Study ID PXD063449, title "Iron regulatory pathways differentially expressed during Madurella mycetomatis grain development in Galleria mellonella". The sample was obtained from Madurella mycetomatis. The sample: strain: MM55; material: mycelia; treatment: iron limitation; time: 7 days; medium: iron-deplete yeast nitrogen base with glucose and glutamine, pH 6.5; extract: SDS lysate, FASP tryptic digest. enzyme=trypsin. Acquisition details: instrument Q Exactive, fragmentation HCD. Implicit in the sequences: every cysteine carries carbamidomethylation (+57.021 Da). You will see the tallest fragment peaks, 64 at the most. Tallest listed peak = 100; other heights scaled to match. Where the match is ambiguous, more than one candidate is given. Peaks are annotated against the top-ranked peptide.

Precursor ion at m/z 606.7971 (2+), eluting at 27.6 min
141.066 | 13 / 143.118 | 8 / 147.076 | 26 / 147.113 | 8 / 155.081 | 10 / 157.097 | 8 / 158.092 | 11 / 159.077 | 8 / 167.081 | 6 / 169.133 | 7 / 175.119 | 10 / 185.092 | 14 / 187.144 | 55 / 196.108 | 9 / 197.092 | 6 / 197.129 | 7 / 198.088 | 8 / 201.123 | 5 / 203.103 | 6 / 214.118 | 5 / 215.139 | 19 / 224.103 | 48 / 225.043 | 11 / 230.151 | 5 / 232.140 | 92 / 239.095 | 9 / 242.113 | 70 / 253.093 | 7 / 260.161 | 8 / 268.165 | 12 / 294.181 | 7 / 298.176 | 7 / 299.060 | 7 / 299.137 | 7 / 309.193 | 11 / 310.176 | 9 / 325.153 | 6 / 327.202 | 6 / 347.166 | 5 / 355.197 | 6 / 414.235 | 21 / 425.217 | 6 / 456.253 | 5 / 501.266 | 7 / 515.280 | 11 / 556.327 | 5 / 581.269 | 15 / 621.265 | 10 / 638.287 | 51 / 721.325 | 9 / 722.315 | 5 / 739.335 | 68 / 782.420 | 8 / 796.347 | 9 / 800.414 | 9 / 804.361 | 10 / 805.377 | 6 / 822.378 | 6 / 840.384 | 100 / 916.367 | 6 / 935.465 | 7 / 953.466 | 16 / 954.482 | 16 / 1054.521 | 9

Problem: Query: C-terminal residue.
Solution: Arginine (R).

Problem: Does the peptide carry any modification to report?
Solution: Modifications to report: none.

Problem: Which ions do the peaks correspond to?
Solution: 175.119 = y1 +R, 232.140 = y2 +G, 347.166 = y3 +D, 581.269 = y5 +SF, 638.287 = y6 +G, 739.335 = y7 +T, 840.384 = y8 +T, 953.466 = y9 +L, 1054.521 = y10 +T, 159.077 = b2 +GT, 158.092 = y1-NH3, 621.265 = y6-NH3, 721.325 = y7-H2O, 722.315 = y7-NH3, 822.378 = y8-H2O, 935.465 = y9-H2O, 141.066 = b2-H2O, 242.113 = b3-H2O, 355.197 = b4-H2O, 185.092 = int TT-H2O, 187.144 = int TL-CO, 197.129 = int TL-H2O, 203.103 = int TT, 215.139 = int TL

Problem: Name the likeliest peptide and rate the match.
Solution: GTTLTTGSFDGR
Conf.: very high

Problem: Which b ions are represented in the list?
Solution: b2.